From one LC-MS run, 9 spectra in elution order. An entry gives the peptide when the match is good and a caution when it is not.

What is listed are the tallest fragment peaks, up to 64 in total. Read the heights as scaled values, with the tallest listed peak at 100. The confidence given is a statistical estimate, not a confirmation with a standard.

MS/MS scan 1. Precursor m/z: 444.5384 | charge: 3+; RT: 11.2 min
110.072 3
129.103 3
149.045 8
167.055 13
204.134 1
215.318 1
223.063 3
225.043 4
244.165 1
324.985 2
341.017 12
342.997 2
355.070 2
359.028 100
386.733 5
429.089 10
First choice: RDMGSEHTVDGK
Confidence: possible, 60%
Alternative assignments: other (possible, 40%)
Marked peaks:
- 204.134: y2
- 129.103: y1-18
- 110.072: imm. H

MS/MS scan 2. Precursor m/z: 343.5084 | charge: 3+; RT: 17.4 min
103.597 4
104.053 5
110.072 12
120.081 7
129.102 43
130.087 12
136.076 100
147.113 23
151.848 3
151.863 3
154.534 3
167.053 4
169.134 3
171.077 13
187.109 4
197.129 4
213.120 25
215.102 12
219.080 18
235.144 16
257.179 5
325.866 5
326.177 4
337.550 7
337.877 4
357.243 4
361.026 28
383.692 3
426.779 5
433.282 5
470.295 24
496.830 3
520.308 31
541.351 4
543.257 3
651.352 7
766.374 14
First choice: YVDMSAKSK
Confidence: confident, 98%
Calculated monoisotopic mass: 1027.5008 Da; Explained intensity: 63%; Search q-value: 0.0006
Marked peaks:
- 147.113: y1
- 433.282: y4
- 520.308: y5
- 651.352: y6
- 326.177: y6^2
- 766.374: y7
- 383.692: y7^2
- 129.102: y1-18
- 130.087: y1-17
- 235.144: a2
- 187.109: int VD-28
- 215.102: int VD
- 219.080: int MS
- 104.053: imm. M
- 136.076: imm. Y

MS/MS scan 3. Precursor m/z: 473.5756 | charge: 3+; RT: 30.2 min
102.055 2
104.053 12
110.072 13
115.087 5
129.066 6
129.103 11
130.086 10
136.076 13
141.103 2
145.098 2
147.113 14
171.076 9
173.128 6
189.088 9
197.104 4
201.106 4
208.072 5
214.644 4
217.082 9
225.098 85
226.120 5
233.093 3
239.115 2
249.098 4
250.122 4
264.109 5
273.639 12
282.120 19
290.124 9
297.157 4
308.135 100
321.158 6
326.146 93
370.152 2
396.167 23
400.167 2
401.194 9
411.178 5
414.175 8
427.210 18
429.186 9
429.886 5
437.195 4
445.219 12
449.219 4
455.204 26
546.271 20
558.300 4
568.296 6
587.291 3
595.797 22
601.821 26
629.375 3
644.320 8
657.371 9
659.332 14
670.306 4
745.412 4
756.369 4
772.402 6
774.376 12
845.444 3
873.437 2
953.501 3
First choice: TDSVRASGVPQACK
Confidence: confident, 99%
Calculated monoisotopic mass: 1417.6984 Da; Explained intensity: 22%; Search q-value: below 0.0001
Marked peaks:
- 147.113: y1
- 250.122: y2
- 321.158: y3
- 449.219: y4
- 546.271: y5
- 273.639: y5^2
- 558.300: y11^2
- 601.821: y12^2
- 659.332: y13^2
- 217.082: b2
- 774.376: b8
- 873.437: b9
- 129.103: y1-18
- 130.086: y1-17
- 233.093: y2-17
- 756.369: b8-18
- 189.088: a2
- 845.444: a9

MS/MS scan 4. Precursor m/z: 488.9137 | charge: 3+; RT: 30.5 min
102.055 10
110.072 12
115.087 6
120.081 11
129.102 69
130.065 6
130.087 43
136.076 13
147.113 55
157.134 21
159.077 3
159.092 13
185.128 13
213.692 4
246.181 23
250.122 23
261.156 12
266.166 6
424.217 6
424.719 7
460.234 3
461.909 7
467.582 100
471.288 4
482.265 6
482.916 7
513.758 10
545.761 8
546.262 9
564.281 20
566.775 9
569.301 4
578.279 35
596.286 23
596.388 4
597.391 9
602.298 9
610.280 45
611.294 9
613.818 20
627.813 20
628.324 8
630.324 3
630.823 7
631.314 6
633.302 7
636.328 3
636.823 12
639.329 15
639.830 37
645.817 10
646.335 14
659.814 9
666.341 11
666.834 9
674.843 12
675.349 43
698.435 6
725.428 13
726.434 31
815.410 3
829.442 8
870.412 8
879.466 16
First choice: LRM(ox)ESWDREVK
Confidence: confident, 99%
Calculated monoisotopic mass: 1463.7191 Da; Explained intensity: 41%; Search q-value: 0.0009
Marked peaks:
- 147.113: y1
- 246.181: y2
- 266.166: y4^2
- 460.234: y7^2
- 633.302: b5
- 545.761: b8^2
- 610.280: b9^2
- 659.814: b10^2
- 129.102: y1-18
- 130.087: y1-17
- 815.410: y6-17
- 569.301: b5-64
- 870.412: b7-64
- 467.582: precursor-64^3
- 102.055: imm. E
- 159.092: imm. W
- 546.262: b8^2 iso1

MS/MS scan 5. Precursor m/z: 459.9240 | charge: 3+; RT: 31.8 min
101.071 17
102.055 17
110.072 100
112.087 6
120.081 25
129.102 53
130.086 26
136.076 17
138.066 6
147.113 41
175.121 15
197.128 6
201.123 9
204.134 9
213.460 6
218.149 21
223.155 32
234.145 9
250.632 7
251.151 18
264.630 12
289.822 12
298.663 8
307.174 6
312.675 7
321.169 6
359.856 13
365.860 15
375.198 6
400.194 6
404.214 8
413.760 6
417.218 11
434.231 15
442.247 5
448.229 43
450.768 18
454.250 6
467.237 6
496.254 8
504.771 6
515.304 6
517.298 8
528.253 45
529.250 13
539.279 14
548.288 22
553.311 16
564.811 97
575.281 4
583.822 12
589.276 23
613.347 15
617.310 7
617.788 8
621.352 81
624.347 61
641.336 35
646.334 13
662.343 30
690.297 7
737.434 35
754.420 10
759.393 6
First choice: DRQQLLAYRSK
Confidence: confident, 99%
Calculated monoisotopic mass: 1376.7524 Da; Explained intensity: 33%; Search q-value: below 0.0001
Marked peaks:
- 147.113: y1
- 234.145: y2
- 553.311: y4
- 624.347: y5
- 312.675: y5^2
- 737.434: y6
- 400.194: b3
- 528.253: b4
- 264.630: b4^2
- 641.336: b5
- 321.169: b5^2
- 754.420: b6
- 129.102: y1-18
- 130.086: y1-17
- 454.250: precursor-17^3
- 101.071: imm. Q
- 112.087: imm. R-17
- 136.076: imm. Y

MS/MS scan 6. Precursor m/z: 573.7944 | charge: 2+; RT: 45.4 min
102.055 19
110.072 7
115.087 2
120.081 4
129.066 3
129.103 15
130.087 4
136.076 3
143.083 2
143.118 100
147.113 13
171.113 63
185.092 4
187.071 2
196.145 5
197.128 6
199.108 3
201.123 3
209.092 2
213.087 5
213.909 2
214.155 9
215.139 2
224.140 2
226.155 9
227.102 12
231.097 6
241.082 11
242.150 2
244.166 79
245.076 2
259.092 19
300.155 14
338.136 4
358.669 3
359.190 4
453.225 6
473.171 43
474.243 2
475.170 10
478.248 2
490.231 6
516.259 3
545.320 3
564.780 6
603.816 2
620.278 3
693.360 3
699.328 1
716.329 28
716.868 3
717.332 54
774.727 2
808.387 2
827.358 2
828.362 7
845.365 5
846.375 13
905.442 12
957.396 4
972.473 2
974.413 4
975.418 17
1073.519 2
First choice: QLPDSMTVQK
Confidence: probable, 90%
Calculated monoisotopic mass: 1145.5751 Da; Explained intensity: 10%; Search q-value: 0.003
Marked peaks:
- 147.113: y1
- 693.360: y6
- 808.387: y7
- 905.442: y8
- 453.225: y8^2
- 242.150: b2
- 129.103: y1-18
- 130.087: y1-17
- 224.140: b2-18
- 214.155: a2
Probably co-isolated: GLEEPEMDPK, charge 2, m/z 572.76; its peaks: b2 171.113, y2 244.166, b3 300.155, y3 359.190, y4 490.231, y6 716.329, y8 974.413

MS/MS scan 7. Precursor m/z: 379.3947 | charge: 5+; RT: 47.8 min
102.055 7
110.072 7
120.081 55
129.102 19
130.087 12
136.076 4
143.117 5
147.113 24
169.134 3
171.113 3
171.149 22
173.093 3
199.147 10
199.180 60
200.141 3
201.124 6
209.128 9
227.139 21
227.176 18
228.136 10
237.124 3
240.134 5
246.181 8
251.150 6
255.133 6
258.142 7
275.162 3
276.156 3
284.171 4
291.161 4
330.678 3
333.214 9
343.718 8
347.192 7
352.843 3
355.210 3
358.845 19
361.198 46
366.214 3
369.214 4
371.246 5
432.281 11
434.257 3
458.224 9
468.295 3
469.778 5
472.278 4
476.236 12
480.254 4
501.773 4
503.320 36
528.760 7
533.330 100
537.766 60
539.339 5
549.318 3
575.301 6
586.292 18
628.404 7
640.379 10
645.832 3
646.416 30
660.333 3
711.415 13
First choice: RFHGRAFSDPFVEAEK
Confidence: confident, 99%
Calculated monoisotopic mass: 1891.9329 Da; Explained intensity: 34%; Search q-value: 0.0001
Marked peaks:
- 147.113: y1
- 276.156: y2
- 347.192: y3
- 476.236: y4
- 575.301: y5
- 480.254: b8^2
- 537.766: b9^2
- 358.845: b9^3
- 586.292: b10^2
- 129.102: y1-18
- 130.087: y1-17
- 258.142: y2-18
- 458.224: y4-18
- 528.760: b9-18^2
- 102.055: imm. E
- 110.072: imm. H
- 120.081: imm. F

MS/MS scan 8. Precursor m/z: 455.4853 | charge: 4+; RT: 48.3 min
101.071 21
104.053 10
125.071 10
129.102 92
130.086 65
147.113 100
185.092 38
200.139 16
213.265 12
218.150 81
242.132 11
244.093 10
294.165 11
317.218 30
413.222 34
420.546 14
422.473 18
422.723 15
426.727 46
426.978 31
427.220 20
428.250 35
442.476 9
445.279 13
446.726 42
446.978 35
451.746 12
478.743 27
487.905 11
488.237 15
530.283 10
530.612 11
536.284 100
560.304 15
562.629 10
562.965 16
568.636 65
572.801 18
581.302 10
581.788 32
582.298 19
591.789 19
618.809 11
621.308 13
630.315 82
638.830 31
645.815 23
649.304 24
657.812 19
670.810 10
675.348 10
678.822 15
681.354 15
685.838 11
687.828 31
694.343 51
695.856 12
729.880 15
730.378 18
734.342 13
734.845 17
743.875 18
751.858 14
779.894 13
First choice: DPTRIYRMPEDQVAK
Confidence: confident, 99%
Calculated monoisotopic mass: 1817.9094 Da; Explained intensity: 58%; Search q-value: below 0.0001
Marked peaks:
- 147.113: y1
- 218.150: y2
- 317.218: y3
- 445.279: y4
- 560.304: y5
- 618.809: y10^2
- 675.348: y11^2
- 536.284: y13^3
- 568.636: y14^3
- 426.727: y14^4
- 451.746: b7^2
- 630.315: b10^2
- 420.546: b10^3
- 687.828: b11^2
- 751.858: b12^2
- 129.102: y1-18
- 130.086: y1-17
- 200.139: y2-18
- 428.250: y4-17
- 621.308: b10-18^2
- 678.822: b11-18^2
- 185.092: a2
- 244.093: int DQ
- 101.071: imm. Q
- 104.053: imm. M
- 426.978: y14^4 iso1

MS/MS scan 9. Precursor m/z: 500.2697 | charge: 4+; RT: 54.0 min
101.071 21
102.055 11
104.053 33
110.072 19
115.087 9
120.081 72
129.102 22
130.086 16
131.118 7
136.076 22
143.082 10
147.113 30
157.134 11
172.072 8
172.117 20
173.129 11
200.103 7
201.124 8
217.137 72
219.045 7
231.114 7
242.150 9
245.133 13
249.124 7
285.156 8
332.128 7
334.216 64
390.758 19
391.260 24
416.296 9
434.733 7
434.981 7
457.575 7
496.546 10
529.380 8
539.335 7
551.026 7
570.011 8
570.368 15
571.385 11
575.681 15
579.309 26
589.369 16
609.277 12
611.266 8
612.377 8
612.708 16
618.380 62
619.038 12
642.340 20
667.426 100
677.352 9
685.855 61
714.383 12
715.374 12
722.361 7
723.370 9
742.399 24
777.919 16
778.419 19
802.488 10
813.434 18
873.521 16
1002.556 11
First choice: MLQAALSGSHEASGEILRK
Confidence: confident, 99%
Calculated monoisotopic mass: 1997.0364 Da; Explained intensity: 40%; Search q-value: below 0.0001
Marked peaks:
- 147.113: y1
- 416.296: y3
- 529.380: y4
- 802.488: y7
- 873.521: y8
- 1002.556: y9
- 642.340: y12^2
- 685.855: y13^2
- 457.575: y13^3
- 742.399: y14^2
- 777.919: y15^2
- 813.434: y16^2
- 245.133: b2
- 715.374: b7
- 129.102: y1-18
- 130.086: y1-17
- 677.352: y13-17^2
- 217.137: a2
- 101.071: imm. Q
- 102.055: imm. E
- 104.053: imm. M
- 110.072: imm. H
- 778.419: y15^2 iso1

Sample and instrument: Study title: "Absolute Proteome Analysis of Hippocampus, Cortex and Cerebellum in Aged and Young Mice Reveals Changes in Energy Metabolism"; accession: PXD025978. Material from Mus musculus was analysed. Sample details: strain: C57BL/10J; extract: SDS lysate, MED FASP LysC and trypsin digest. Digestion was done with trypsin. Recorded with HCD fragmentation (instrument: Q Exactive HF).